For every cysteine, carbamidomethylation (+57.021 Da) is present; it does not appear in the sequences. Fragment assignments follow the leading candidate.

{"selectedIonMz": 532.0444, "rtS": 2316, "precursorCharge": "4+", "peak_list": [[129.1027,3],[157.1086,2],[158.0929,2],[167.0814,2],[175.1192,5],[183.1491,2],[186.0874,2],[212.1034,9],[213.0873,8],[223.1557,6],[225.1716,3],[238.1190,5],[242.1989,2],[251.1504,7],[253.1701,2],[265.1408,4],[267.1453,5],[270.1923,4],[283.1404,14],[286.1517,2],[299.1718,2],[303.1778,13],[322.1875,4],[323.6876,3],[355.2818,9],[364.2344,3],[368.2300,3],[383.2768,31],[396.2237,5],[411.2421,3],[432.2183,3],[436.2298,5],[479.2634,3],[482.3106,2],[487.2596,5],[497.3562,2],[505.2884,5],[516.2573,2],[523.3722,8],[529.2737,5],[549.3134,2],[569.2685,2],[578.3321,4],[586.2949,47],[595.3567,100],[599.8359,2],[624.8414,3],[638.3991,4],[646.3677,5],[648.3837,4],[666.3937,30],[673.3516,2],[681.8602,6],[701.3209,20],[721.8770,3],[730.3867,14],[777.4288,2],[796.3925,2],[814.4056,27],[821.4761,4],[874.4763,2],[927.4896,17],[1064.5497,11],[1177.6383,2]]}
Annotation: 175.1192: y1 +R | 303.1778: y2 +Q | 432.2183: y3 +E | 529.2737: y4 +P | 265.1408: y4++ | 586.2949: y5 +G | 701.3209: y6 +D | 814.4056: y7 +L | 927.4896: y8 +I | 1064.5497: y9 +H | 1177.6383: y10 +L | 624.8414: y11++ +A | 681.8602: y12++ +N | 730.3867: y13++ +P | 487.2596: y13+++ | 270.1923: b2 +RL | 383.2768: b3 +L | 595.3567: b5 +PD | 666.3937: b6 +A | 599.8359: b11++ | 157.1086: y1-H2O | 158.0929: y1-NH3 | 286.1517: y2-NH3 | 569.2685: y5-NH3 | 796.3925: y7-H2O | 673.3516: y12-NH3++ | 721.8770: y13-NH3++ | 578.3321: b5-NH3 | 648.3837: b6-H2O | 242.1989: a2 | 355.2818: a3 | 638.3991: a6 | 186.0874: NA internal | 212.1034: PN internal | 213.0873: PD internal | 223.1557: LH-CO internal | 251.1504: LH internal | 283.1404: APN internal | 299.1718: NAL internal | 322.1875: ALH internal | 364.2344: LHI internal | 396.2237: PNAL internal | 436.2298: NALH internal | 479.2634: HILD internal | 646.3677: PNALHI internal
Best candidate: RLLPDAPNALHILDGPEQR
Estimated confidence: confident, 99%
Modifications: none; Chemical formula: C93H153N29O28; Calculated monoisotopic mass: 2124.1440 Da; Error: +2.1 ppm; Cleavages seen: 16 of 18; Protein match: Phosphatidylinositol 4-phosphate 5-kinase-like protein 1 (PIP5KL1, Q5T9C9); Stretches of unproven order: R1-L2, P4-D5

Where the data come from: In terms of species, the sample is from Homo sapiens. Sample details: material: lens fiber cells; extract: urea-insoluble fraction. The protease here was trypsin. Data were collected with HCD fragmentation on Q Exactive.